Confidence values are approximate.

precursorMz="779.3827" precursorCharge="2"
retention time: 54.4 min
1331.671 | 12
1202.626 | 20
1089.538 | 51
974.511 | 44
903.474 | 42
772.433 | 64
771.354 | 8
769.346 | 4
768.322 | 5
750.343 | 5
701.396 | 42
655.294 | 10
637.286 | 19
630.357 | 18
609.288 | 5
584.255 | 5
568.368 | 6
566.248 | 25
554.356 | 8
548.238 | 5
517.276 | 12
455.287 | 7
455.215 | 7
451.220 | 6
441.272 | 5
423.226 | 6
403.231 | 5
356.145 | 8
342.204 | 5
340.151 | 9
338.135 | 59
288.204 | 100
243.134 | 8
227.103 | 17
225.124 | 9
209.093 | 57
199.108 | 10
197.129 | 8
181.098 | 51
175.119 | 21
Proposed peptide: [Acetyl]-SPELDAMAALNDIR, very strong
PTMs: acetylation on the N-terminus | Chemical formula: C65H108N18O24S | Precursor mass error: +0.2 ppm | Intensity explained: 84% | Bonds covered: 12 of 13 | From protein: N-chimaerin (CHN1, P15882) | Position in protein: 429-442 | Precursor neutral mass: 1556.751 Da
Fragment annotation:
* 175.119 = y1
* 199.108 = a2
* 209.093 = b2-H2O
* 225.124 = internal EL-H2O
* 227.103 = b2
* 243.134 = internal EL
* 288.204 = y2
* 338.135 = b3-H2O
* 356.145 = b3
* 403.231 = y3
* 451.220 = b4-H2O
* 455.215 = internal PELD
* 517.276 = y4
* 566.248 = b5-H2O
* 584.255 = b5
* 630.357 = y5
* 637.286 = b6-H2O
* 655.294 = b6
* 701.396 = y6
* 768.322 = b7-H2O
* 772.433 = y7
* 903.474 = y8
* 974.511 = y9
* 1089.538 = y10
* 1202.626 = y11
* 1331.671 = y12

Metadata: organism=Homo sapiens. Proteins were proteolysed with trypsin. These are HCD spectra.